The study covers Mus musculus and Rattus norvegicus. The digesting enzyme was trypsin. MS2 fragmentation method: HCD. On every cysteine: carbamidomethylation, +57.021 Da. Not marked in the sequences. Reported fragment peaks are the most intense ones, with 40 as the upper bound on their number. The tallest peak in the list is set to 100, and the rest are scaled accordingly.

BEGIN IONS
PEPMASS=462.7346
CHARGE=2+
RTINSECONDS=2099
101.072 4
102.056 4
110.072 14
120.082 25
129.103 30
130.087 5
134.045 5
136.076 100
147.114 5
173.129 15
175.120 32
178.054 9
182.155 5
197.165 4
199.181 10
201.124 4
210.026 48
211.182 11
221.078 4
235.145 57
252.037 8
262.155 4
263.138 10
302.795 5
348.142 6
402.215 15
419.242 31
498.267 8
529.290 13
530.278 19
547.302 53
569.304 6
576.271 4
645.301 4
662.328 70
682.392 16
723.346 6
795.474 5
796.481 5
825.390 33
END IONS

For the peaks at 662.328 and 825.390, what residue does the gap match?
The gap is 163.062, which matches tyrosine (Y), residue mass 163.063.

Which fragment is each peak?
175.120 y1 +R
419.242 y3 +PF
547.302 y4 +Q
662.328 y5 +D
825.390 y6 +Y
263.138 b2 +VY
402.215 y3-NH3
529.290 y4-H2O
530.278 y4-NH3
645.301 y5-NH3
235.145 a2
101.072 imm. Q
120.082 imm. F
136.076 imm. Y

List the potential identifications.
VYDQPFR [0.99]

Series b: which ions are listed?
b2.

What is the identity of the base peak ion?
Ion imm. Y is the peak at m/z 136.076: the immonium ion of tyrosine.